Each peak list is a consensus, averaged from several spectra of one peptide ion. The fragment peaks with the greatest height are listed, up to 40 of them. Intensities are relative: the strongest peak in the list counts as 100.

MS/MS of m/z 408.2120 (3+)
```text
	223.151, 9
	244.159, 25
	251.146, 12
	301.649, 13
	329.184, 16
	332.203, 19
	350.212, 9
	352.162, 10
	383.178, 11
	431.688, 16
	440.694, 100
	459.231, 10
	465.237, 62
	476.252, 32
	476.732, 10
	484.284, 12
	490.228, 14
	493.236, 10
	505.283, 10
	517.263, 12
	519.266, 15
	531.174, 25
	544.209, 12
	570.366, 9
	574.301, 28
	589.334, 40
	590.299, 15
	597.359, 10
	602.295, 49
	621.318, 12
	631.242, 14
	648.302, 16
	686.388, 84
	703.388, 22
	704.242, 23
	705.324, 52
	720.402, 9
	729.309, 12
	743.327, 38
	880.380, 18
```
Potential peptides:
#1 HLVDHYDVPK (confidence 0.99)
Intensity explained: 46%
Cleavages seen: 7 of 9
Order not fixed by the main ion series: H1-L2, P9-K10
Peak assignments: 244.159 (y2) | 621.318 (y5) | 251.146 (b2) | 350.212 (b3) | 465.237 (b4) | 602.295 (b5) | 301.649 (b5 2+) | 383.178 (b6 2+) | 880.380 (b7) | 440.694 (b7 2+) | 490.228 (b8 2+) | 332.203 (b3-H2O) | 431.688 (b7-H2O 2+) | 223.151 (a2) | 574.301 (a5) | 531.174 (int. DHYD)

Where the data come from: Sample origin: Zea mays. Fragmentation was carried out by CID.